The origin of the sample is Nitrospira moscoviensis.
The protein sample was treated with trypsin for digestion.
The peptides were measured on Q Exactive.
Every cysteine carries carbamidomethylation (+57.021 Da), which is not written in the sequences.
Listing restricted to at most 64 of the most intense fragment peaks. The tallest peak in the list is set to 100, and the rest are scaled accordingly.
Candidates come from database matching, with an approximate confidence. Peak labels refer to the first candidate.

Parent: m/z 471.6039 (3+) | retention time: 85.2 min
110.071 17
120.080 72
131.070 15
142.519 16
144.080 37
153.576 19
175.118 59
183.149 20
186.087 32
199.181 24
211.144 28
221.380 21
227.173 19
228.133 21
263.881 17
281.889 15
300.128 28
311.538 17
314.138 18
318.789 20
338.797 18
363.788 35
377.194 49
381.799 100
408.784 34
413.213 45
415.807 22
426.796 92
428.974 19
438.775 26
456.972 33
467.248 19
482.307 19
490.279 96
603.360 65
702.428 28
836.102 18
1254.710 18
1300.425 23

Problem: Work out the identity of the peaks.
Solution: 175.118: y1+, 377.194: y3+, 490.279: y4+, 603.360: y5+, 702.428: y6+, 228.133: b2+, 413.213: b4+, 300.128: int(NNA)

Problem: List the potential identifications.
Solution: {"INNAIGQVLLAMR": 0.99}

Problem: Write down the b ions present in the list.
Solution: b2 and b4.

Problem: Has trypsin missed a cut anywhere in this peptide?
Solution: The peptide contains none.

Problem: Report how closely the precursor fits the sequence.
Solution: Calculated m/z: 471.6063; error: -5.0 ppm.

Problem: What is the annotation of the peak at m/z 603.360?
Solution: The m/z 603.360 peak is y5+, meaning the last 5 residues (LLAMR), charge 1+.